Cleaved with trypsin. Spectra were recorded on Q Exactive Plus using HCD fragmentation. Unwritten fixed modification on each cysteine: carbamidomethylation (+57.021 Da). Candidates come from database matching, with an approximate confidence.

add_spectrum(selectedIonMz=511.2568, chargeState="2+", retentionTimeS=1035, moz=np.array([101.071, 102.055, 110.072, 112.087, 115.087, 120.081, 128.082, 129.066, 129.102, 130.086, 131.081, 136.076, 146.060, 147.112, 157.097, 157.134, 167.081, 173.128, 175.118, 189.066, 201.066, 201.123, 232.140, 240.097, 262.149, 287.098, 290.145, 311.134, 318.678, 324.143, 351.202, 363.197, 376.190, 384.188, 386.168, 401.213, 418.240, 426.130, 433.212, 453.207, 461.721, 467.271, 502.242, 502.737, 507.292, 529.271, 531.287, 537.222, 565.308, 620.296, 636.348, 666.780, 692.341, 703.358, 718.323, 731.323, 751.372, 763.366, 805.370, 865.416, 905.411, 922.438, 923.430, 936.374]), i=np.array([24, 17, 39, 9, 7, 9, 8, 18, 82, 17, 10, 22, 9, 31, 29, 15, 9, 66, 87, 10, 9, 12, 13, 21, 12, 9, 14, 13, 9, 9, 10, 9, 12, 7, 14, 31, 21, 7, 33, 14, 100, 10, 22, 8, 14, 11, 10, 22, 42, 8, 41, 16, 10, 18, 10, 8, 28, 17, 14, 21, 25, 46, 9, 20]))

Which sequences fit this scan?
VGNDAFKDR
Confidence: secure

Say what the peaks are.
112.09 = imm(R-NH3), 120.08 = imm(F), 129.10 = a2, 157.10 = b2, 175.12 = y1, 287.10 = internal GND, 290.15 = y2, 318.68 = y5(2+), 376.19 = y6(2+), 386.17 = b4, 401.21 = y3-NH3, 418.24 = y3, 433.21 = y7(2+), 453.21 = y8-NH3(2+), 461.72 = y8(2+), 502.74 = prec-NH3(2+), 565.31 = y4, 636.35 = y5, 751.37 = y6, 865.42 = y7, 905.41 = y8-NH3, 922.44 = y8

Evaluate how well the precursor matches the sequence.
Theoretical m/z 511.2567; mass error +0.2 ppm.

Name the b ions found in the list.
b2 and b4.

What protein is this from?
Fungal lipase-type domain-containing protein (AXG93_2507s1080, A0A176W815), residues 489 to 497.